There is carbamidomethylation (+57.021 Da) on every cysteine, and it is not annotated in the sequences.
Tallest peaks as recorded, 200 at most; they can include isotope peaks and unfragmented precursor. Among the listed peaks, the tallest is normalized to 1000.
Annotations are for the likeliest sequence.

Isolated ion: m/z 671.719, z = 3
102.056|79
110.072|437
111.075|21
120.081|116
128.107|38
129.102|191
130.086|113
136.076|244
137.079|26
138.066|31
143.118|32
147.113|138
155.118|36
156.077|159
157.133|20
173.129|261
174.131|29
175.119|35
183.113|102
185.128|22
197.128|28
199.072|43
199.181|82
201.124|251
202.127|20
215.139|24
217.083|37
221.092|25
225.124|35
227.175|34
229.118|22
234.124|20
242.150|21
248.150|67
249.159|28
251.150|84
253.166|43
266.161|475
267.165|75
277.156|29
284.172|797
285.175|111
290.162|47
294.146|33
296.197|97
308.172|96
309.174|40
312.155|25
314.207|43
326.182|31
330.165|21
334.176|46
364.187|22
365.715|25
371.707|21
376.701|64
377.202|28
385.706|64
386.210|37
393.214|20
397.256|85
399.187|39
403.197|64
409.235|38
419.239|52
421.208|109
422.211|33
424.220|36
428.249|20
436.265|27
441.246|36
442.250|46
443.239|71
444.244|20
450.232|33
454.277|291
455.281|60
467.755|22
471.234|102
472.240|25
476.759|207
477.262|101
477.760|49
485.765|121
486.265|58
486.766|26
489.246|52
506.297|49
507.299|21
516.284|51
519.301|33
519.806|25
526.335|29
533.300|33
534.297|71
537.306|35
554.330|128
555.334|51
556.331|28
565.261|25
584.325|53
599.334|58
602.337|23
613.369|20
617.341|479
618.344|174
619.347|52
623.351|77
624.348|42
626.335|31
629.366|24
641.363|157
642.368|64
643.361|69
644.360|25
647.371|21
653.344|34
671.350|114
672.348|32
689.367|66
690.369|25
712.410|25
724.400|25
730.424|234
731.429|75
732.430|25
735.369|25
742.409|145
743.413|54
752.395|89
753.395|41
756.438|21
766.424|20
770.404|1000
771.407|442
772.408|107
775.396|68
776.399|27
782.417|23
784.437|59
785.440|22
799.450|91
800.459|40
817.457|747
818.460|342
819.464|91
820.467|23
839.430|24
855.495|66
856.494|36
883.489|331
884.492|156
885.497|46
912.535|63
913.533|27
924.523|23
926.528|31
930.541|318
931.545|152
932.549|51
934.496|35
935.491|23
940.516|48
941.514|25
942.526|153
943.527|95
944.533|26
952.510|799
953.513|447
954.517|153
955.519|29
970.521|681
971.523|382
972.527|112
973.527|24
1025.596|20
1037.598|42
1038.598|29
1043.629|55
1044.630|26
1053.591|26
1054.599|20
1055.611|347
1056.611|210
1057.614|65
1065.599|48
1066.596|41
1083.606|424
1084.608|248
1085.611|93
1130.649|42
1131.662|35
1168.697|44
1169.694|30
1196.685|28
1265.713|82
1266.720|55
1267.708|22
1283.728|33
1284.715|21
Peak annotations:
102.056  E immonium
110.072  H immonium
111.075  H immonium 13C
128.107  a1
129.102  y1-H2O
130.086  y1-NH3
136.076  Y immonium
137.079  Y immonium 13C
147.113  y1
173.129  int LS-CO
174.131  int LS-CO 13C
183.113  int LS-H2O
199.072  int SE-H2O
199.181  int LL-CO
201.124  int LS
202.127  int LS 13C
217.083  int SE
221.092  int YG
227.175  int LL
249.159  int LY-CO
251.150  int IH
266.161  y2-H2O
267.165  y2-H2O 13C
277.156  int LY
284.172  y2
285.175  y2 13C
296.197  int LSL-H2O
308.172  int GIH
309.174  int GIH 13C
312.155  int ELS-H2O
314.207  int LSL
330.165  int ELS
334.176  int LYG
364.187  int SLY
365.715  y6(2+)
376.701  b6-H2O(2+)
377.202  b6-H2O(2+) 13C
385.706  b6(2+)
386.210  b6(2+) 13C
397.256  y3
409.235  y7(2+)
421.208  int SLYG
422.211  int SLYG 13C
424.220  b3-NH3
436.265  y4-H2O
441.246  b3
442.250  b7(2+)
454.277  y4
455.281  y4 13C
471.234  int YGIH
472.240  int YGIH 13C
476.759  b8-H2O(2+)
477.262  b8-H2O(2+) 13C
477.760  b8-H2O(2+) 13C2
485.765  b8(2+)
486.265  int RELS
526.335  a4
533.300  b9-H2O(2+)
537.306  b4-NH3
554.330  b4
555.334  b4 13C
613.369  y11-H2O(2+)
617.341  y5
618.344  y5 13C
619.347  y5 13C2
623.351  b5-H2O
641.363  b5
642.368  b5 13C
730.424  y6
731.429  y6 13C
732.430  y6 13C2
742.409  a6
743.413  a6 13C
752.395  b6-H2O
753.395  b6-H2O 13C
770.404  b6
771.407  b6 13C
772.408  b6 13C2
799.450  y7-H2O
800.459  y7-H2O 13C
817.457  y7
818.460  y7 13C
819.464  y7 13C2
820.467  y7 13C3
855.495  a7
856.494  a7 13C
883.489  b7
884.492  b7 13C
885.497  b7 13C2
912.535  y8-H2O
913.533  y8-H2O 13C
930.541  y8
931.545  y8 13C
932.549  y8 13C2
942.526  a8
943.527  a8 13C
944.533  a8 13C2
952.510  b8-H2O
953.513  b8-H2O 13C
954.517  b8-H2O 13C2
955.519  b8-H2O 13C3
970.521  b8
971.523  b8 13C
972.527  b8 13C2
973.527  b8 13C3
1043.629  y9
1044.630  y9 13C
1055.611  a9
1056.611  a9 13C
1057.614  a9 13C2
1065.599  b9-H2O
1066.596  b9-H2O 13C
1083.606  b9
1084.608  b9 13C
1085.611  b9 13C2
1130.649  y10
1131.662  y10 13C
1168.697  a10
1169.694  a10 13C
1196.685  b10
1265.713  b11-H2O
1266.720  b11-H2O 13C
1283.728  b11
Top hit: (+42.01)-LRELSELSLLSLYGIHK
How sure: 99%
PTMs: acetylation on the N-terminus
Elemental formula: C92H153N23O27
Intensity explained: 85%
From protein: Prostatic acid phosphatase (ACP3, P15309)
Protein's organism: Homo sapiens
Residues the ladder does not order: L1-E3

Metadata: The biological material was derived from Homo sapiens. Sample details: material: ejaculated spermatozoa. The peptides result from digestion with trypsin. The peptide ions were fragmented by HCD.